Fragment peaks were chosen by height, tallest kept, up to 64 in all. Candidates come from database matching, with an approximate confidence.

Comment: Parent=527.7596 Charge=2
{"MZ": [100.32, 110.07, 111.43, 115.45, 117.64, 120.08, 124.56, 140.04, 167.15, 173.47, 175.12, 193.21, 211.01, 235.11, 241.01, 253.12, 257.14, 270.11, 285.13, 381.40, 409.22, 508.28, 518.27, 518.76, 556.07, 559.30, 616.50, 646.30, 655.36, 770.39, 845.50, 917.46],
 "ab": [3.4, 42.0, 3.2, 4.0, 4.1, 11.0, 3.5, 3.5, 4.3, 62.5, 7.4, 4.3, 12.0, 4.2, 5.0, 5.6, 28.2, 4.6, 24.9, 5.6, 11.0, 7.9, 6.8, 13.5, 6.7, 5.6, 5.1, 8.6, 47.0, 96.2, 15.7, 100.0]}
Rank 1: HFDFVAYR
How sure: 0.99
Chemical formula: C51H67N13O12 | Calculated mass: 1053.5032 Da | Matched intensity: 69% | Bonds covered: 5 of 7 | Precursor neutral mass: 1053.505 Da
Fragment assignments: 110.07 -> Imm-H, 120.08 -> Imm-F, 175.12 -> y1, 257.14 -> a2, 285.13 -> b2, 409.22 -> y3, 518.76 -> prec-H2O++, 646.30 -> b5, 655.36 -> y5, 770.39 -> y6, 917.46 -> y7

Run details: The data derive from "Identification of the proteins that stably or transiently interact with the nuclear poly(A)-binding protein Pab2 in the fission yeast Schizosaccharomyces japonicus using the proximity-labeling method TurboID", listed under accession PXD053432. The origin of the sample is Schizosaccharomyces japonicus. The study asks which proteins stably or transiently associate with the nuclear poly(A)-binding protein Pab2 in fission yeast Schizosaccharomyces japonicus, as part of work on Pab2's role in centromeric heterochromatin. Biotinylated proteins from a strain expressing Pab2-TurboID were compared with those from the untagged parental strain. Experimental condition: material: vegetative cells; genotype: Pab2-TurboID fusion; treatment: bait: Pab2-TurboID proximity labeling; extract: streptavidin enrichment of biotinylated proteins. Enzyme used for proteolysis: trypsin. For these measurements the instrument was Orbitrap Fusion and fragmentation was done by HCD.